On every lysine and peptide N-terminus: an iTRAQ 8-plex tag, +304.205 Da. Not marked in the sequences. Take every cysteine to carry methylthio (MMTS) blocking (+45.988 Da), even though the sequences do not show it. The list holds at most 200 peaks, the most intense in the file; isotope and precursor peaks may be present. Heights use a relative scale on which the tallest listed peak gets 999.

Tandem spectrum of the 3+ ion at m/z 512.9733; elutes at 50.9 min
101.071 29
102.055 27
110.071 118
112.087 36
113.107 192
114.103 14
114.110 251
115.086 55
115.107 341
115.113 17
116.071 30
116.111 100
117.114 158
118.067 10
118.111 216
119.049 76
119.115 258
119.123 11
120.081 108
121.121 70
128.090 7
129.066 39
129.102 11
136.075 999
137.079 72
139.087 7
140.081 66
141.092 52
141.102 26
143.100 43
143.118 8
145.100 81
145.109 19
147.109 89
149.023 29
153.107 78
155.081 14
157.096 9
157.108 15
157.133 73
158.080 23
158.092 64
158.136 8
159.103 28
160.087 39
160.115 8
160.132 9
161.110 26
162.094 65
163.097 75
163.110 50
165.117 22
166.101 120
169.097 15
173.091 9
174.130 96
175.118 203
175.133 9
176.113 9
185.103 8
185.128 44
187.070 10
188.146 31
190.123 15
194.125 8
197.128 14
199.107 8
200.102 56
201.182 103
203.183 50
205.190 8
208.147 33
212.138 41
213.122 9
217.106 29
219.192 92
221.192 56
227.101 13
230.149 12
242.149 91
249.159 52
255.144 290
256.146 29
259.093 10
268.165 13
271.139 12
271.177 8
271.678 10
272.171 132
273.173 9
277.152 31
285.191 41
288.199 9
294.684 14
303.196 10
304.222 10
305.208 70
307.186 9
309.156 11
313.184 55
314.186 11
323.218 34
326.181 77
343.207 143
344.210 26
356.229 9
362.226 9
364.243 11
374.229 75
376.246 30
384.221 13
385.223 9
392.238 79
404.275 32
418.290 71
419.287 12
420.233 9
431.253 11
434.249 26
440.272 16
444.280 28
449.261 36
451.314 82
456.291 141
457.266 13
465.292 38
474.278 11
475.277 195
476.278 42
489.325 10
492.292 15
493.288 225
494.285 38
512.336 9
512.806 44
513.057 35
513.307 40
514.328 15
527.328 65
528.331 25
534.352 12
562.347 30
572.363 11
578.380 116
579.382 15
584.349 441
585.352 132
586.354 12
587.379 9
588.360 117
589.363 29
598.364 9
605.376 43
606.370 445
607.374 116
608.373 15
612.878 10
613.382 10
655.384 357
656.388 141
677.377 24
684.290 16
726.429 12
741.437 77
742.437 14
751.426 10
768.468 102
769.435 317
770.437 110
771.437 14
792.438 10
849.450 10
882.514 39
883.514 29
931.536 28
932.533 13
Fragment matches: 136.08 Y immonium, 606.37 b3, 584.35 y6, 655.38 y7, 115.11 tag reporter, 769.44 b4, 255.14 y2-NH3, 119.12 tag reporter, 114.11 tag reporter, 493.29 b2, 118.11 tag reporter, 175.12 y1, 475.28 b2-H2O, 113.11 tag reporter, 117.11 tag reporter, 343.21 y3, 456.29 y4, 656.39 y7 13C, 272.17 y2, 585.35 y6 13C, 588.36 b3-H2O, 578.38 a3, 607.37 b3 13C, 770.44 b4 13C, 768.47 y8, 116.11 tag reporter, 242.15 internal-LAG, 392.24 b1, 326.18 y3-NH3, 741.44 a4, 157.13 internal-LA-CO, 137.08 Y immonium 13C, 121.12 tag reporter, 527.33 y5, 158.09 y1-NH3, 200.10 internal-AGA, 313.18 internal-LAGA, 249.16 internal-LY-CO, 185.13 internal-LA, 476.28 b2-H2O 13C, 129.07 internal-AG, 882.51 b5, 465.29 a2, 112.09 R-NH3 immonium, 277.15 internal-LY, 101.07 internal-AG-CO, 256.15 y2-NH3 13C, 589.36 b3-H2O 13C, 883.51 b5 13C, 931.54 y9, 141.10 internal-AP-CO, 344.21 y3 13C, 528.33 y5 13C, 115.11 tag reporter, 169.10 internal-AP, 579.38 a3 13C, 608.37 b3 13C2, 157.11 y1-H2O, 771.44 b4 13C2, 114.10 tag reporter, 742.44 a4 13C, 932.53 y9 13C, 586.35 y6 13C2, 364.24 a1, 314.19 internal-LAGA 13C, 751.43 b4-H2O, 273.17 y2 13C, 158.14 internal-LA-CO 13C
Possible sequences:
- STLYLAGALAPR 0.99
Mass error: +0.2 ppm
Matched intensity: 71%
Neutral mass: 1535.898 Da
Stretches of unproven order: none

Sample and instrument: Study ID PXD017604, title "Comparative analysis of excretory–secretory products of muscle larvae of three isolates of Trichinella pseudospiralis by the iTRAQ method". organism=Trichinella pseudospiralis. Sample details: material: excretory-secretory products of muscle larvae; time: muscle larva stage; isolates mixed: USA, Australia, Russia (2 channels each). The sample was digested using trypsin. Acquisition was done on Q Exactive.